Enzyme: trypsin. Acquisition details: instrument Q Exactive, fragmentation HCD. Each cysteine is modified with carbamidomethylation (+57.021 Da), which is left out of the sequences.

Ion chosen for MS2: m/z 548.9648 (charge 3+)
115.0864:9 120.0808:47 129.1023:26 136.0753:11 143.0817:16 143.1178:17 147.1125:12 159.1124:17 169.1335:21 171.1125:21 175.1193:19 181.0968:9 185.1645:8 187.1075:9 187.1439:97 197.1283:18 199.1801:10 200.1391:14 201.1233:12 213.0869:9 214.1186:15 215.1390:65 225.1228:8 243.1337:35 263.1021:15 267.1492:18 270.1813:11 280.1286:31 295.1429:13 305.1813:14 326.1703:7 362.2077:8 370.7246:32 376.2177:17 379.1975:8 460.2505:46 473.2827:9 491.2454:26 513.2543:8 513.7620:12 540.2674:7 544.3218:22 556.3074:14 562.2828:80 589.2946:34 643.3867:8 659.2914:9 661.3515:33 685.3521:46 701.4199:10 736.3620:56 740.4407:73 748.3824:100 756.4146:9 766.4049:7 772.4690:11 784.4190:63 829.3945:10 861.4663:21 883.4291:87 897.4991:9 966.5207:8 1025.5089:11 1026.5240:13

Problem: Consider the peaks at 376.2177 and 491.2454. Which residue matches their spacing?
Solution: Gap of 115.0277 observed, consistent with residue mass 115.0269 for aspartate (D).

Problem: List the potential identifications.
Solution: AKADGLEVLSVADASAK
Confidence: 0.99

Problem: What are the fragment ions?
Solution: y1-H2O = 129.1023; y1 = 147.1125; b2 = 200.1391; y2-NH3 = 201.1233; y3 = 305.1813; y4 = 376.2177; y5 = 491.2454; b6 = 556.3074; y6 = 562.2828; y7 = 661.3515; b7 = 685.3521; y8 = 748.3824; b8-H2O = 766.4049; b8 = 784.4190; y9 = 861.4663; b9 = 897.4991; b10-H2O = 966.5207

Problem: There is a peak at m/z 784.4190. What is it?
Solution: Peak at m/z 784.4190, assigned b8: the first 8 residues (AKADGLEV), charge 1+.